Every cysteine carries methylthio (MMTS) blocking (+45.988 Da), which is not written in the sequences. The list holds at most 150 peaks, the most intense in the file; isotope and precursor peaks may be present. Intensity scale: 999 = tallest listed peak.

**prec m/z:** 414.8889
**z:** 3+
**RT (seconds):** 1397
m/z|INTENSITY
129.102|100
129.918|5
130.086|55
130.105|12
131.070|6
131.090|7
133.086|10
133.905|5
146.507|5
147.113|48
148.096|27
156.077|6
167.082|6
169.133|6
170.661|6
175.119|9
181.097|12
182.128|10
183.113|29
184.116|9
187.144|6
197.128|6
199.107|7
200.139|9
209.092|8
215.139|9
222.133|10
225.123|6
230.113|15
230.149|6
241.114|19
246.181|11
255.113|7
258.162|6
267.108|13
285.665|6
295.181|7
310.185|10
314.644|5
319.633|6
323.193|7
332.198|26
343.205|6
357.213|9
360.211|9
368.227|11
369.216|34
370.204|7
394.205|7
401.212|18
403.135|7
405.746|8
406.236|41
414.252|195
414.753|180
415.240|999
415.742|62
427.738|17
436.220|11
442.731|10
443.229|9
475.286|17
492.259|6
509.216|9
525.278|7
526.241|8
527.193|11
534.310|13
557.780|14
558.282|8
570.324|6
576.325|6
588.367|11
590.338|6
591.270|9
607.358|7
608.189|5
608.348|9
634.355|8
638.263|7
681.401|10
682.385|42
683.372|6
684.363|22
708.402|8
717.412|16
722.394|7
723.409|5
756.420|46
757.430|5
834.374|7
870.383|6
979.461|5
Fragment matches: 147.113 y(1) +K, 246.181 y(2) +V, 475.286 y(4) +TQ, 588.367 y(5) +L, 717.412 y(6) +E, 427.738 y(7)(2+) +H, 492.259 y(8)(2+) +E, 557.780 y(9)(2+) +M, 526.241 b(4), 129.102 y(1)-H2O, 130.086 y(1)-NH3, 357.213 y(3)-NH3, 509.216 b(4)-NH3, 255.113 b(4)-NH3(2+), 638.263 b(5)-NH3, 319.633 b(5)-NH3(2+), 979.461 b(8)-H2O, 527.193 int(MEHE), 130.105 y(1)-H2O isotope, 131.090 y(1)-NH3 isotope, 558.282 y(9)(2+) isotope
Best candidate: KMEHELTQVK
Reliability: near certain, 99%
Elemental formula: C53H91N15O17S; Mass error: +0.9 ppm; Matched intensity: 15%; Bonds covered: 8 of 9; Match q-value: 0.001; Protein: Protein CASP (AXG93_2278s1520, A0A176WI88); Residues: 425-434

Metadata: The sample is from Marchantia polymorpha. For digestion, trypsin was used. Peptides were fragmented with HCD and the spectra were recorded on Orbitrap Exploris 480.